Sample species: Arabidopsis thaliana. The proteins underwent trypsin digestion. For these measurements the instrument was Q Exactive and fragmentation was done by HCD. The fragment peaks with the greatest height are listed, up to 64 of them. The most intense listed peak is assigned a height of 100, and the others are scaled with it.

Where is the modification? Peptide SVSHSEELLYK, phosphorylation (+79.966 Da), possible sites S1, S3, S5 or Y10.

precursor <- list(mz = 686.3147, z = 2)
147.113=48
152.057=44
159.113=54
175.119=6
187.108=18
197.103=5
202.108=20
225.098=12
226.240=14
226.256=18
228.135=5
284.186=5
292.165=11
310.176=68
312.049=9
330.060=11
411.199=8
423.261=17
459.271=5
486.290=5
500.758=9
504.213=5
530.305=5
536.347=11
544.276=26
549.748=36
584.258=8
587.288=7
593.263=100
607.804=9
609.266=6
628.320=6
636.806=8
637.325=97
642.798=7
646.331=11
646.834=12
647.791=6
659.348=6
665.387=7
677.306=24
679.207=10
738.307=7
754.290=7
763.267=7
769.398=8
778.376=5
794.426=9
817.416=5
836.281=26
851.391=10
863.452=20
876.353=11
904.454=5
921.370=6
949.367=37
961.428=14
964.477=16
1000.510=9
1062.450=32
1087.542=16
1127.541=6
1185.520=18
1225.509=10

A fit to b4 at 411.199, y8^2 at 549.748 and y7 at 961.428 is obtained with S5 and not with S3. ion(s): b2 at 187.108, y8^2 at 549.748 and y9^2 at 593.263 | fits: S5 | does not fit: S1. It is S5, and not Y10, that fits y2 at 310.176, b8 at 949.367 and b9 at 1062.450. The site turns out to be S5: SVSHS(ph)EELLYK.

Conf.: high
Labelled peaks:
ion	m/z
y1 +K	147.113
y2 +Y	310.176
y3 +L	423.261
y4 +L	536.347
y5 +E	665.387
y6 +E	794.426
y7 +S(ph)	961.428
y8^2 +H	549.748
y9 +S	1185.520
y9^2	593.263
y10^2 +V	642.798
b2 +SV	187.108
b4 +SH	411.199
b7 +S(ph)EE	836.281
b8 +L	949.367
b9 +L	1062.450
b10 +Y	1225.509
y2-H2O	292.165
y7-H3PO4	863.452
y8-H3PO4	1000.510
y8-H3PO4^2	500.758
y9-H3PO4	1087.542
y9-H3PO4^2	544.276
y9-H2O^2	584.258
b6-H3PO4	609.266
b7-H3PO4	738.307
b8-H3PO4	851.391
b9-H3PO4	964.477
b10-H3PO4	1127.541
a2	159.113
a8	921.370
precursor-H3PO4^2	637.325
precursor-H2O^2	677.306
SH-CO internal	197.103
SH internal	225.098